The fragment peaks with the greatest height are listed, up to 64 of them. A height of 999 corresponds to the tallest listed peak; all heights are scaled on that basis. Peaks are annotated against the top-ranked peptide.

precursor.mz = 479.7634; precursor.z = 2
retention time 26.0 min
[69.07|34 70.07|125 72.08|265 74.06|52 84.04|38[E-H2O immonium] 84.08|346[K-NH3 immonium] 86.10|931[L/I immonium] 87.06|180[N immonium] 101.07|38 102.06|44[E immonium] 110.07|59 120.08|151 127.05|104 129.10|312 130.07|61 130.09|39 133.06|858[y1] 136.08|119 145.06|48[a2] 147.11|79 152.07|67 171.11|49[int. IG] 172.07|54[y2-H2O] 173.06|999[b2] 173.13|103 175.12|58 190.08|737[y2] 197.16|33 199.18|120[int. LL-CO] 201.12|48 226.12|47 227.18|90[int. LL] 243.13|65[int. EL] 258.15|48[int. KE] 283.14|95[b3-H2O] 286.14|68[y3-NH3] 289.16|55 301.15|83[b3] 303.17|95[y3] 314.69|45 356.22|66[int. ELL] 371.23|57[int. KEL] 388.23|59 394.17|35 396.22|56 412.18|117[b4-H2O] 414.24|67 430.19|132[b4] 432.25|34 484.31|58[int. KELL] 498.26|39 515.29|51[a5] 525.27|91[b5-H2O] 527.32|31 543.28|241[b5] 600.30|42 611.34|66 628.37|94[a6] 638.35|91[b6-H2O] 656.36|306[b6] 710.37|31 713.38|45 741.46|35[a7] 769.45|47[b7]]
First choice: GDKELLIGN (0.99)
PTMs: none | Chemical formula: C41H71N11O15 | Calculated mass: 957.5131 Da | Precursor error: -0.9 ppm | Bond coverage: 7 of 8 | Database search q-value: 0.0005 | Neutral mass: 957.512 Da | Residues the ladder does not order: G1-D2

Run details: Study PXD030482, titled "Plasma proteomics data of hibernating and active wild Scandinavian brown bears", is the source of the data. The biological material was derived from Ursus arctos arctos. Plasma proteomics of wild subadult Scandinavian brown bears sampled during hibernation (winter) and in the active state (summer). Paired winter and summer samples from the same bears allow identification of proteins linked to hibernation physiology. Experimental condition: material: blood plasma (EDTA); extract: 50K MWCO filter permeate. Proteolytic enzyme: trypsin. The measurements used Q Exactive HF as the mass spectrometer and HCD for fragmentation.